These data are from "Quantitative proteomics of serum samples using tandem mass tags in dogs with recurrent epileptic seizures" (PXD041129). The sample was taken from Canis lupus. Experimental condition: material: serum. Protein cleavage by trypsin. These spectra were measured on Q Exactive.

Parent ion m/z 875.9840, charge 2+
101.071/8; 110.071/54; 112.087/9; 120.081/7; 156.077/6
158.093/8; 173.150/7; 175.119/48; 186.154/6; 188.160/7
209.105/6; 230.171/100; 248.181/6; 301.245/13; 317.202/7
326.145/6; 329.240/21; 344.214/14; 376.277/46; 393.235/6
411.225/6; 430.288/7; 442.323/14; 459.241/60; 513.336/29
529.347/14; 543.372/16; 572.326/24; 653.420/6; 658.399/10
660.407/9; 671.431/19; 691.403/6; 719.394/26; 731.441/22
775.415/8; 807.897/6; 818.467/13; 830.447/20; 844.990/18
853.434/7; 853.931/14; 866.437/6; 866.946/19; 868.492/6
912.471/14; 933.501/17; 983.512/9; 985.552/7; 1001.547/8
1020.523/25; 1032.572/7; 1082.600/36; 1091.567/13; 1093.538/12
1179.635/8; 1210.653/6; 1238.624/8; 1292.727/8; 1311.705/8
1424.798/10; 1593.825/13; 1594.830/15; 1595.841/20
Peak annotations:
- 376.277: y(1)+
- 513.336: y(2)+
- 660.407: y(3)+
- 731.441: y(4)+
- 933.501: y(6)+
- 1032.572: y(7)+
- 1179.635: y(8)+
- 1292.727: y(9)+
- 344.214: b(1)+
- 459.241: b(2)+
- 572.326: b(3)+
- 719.394: b(4)+
- 818.467: b(5)+
- 1020.523: b(7)+
- 1091.567: b(8)+
- 1238.624: b(9)+
- 691.403: a(4)+
- 110.071: immonium H
- 120.081: immonium F
- 230.171: intact tag
Suggested sequence: (+229.16)-NDLFVSDAFHK(+229.16)
Posterior probability: 0.99
Close rivals: none close
Mods: a TMT 6/10/11-plex tag on the N-terminus and a TMT 6/10/11-plex tag on K11
Elemental formula: C75[13C]8H125N17[15N]2O22
Matched intensity: 49%
Bonds covered: 9 of 10
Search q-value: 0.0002
Measured neutral mass: 1749.953 Da